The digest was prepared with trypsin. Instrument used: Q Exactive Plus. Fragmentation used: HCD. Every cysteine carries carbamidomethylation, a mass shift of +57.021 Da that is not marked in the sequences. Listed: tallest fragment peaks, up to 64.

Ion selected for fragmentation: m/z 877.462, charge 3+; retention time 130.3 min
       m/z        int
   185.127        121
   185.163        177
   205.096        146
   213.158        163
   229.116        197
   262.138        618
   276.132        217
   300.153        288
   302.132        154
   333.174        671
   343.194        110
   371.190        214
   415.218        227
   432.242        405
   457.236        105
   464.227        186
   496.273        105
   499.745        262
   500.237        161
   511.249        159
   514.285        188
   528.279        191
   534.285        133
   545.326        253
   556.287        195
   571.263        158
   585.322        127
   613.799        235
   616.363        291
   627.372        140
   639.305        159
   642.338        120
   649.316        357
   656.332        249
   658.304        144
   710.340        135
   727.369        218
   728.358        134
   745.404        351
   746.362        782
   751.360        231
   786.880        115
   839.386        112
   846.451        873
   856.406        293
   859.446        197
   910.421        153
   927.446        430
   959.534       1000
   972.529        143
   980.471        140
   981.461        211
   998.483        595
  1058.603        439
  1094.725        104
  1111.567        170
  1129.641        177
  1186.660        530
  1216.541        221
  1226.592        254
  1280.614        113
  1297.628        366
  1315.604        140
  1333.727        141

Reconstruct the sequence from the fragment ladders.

Precursor: m/z 877.462; charge: 3+; neutral mass: 2629.364 Da.

y ions read from the C-terminal end; the starting point is water plus a proton (19.018):
y2 262.138: +243.120 = a gap consistent with D + K, or G + W, or R + S
y3 333.174: +71.036 = A
y4 432.242: +99.068 = V
y5 545.326: +113.084 = L/I
y6 616.363: +71.037 = A
y7 745.404: +129.041 = E
y8 846.451: +101.047 = T
y9 959.534: +113.083 = L/I
y10 1058.603: +99.069 = V
y11 1129.641: +71.038 = A
y12 1186.660: +57.019 = G
y13 1333.727: +147.067 = F
MH+ minus the last y ion: 1296.64 = a gap of unknown composition

b ions in order from the N-terminus, measured from a proton (1.007):
b? 343.194: +342.187 = a gap consistent with R + W
b? 457.236: +114.042 = N
b? 528.279: +71.043 = A
b? 656.332: +128.053 = Q
b? 727.369: +71.037 = A
b? 856.406: +129.037 = E
b? 927.446: +71.040 = A
b? 998.483: +71.037 = A
b? 1111.567: +113.084 = L/I
b? 1226.592: +115.025 = D
b? 1297.628: +71.036 = A

These steps get as far as [342.187]NAQAEAALDAFGAVLTEALVA[243.120], leaving the gaps open. Each L may be isoleucine.

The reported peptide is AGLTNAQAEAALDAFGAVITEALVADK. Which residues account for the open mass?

AGLT accounts for the 342.187 gap (calc. 342.190).
DK accounts for the 243.120 gap (calc. 243.122).
The whole peptide comes to 2629.360 Da, against 2629.364 measured.

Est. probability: 99%
Labelled peaks: int. AL (185.127); int. VI-CO (185.163); int. FG (205.096); int. VI (213.158); int. LD (229.116); y2 (262.138); int. AFG (276.132); int. ALD (300.153); int. TEA (302.132); y3 (333.174); b4 (343.194); int. AALD (371.190); y4-NH3 (415.218); y4 (432.242); b5 (457.236); b6-NH3 (511.249); b6 (528.279); y5 (545.326); y12-NH3++ (585.322); y6 (616.363); b7-NH3 (639.305); b7 (656.332); b8-NH3 (710.340); b8 (727.369); y7 (745.404); b9-NH3 (839.386); y8 (846.451); b9 (856.406); b10-NH3 (910.421); b10 (927.446); y9 (959.534); b11-H2O (980.471); b11-NH3 (981.461); b11 (998.483); y10 (1058.603); b12 (1111.567); y11 (1129.641); y12 (1186.660); b13 (1226.592); b14-NH3 (1280.614); b14 (1297.628); y13 (1333.727)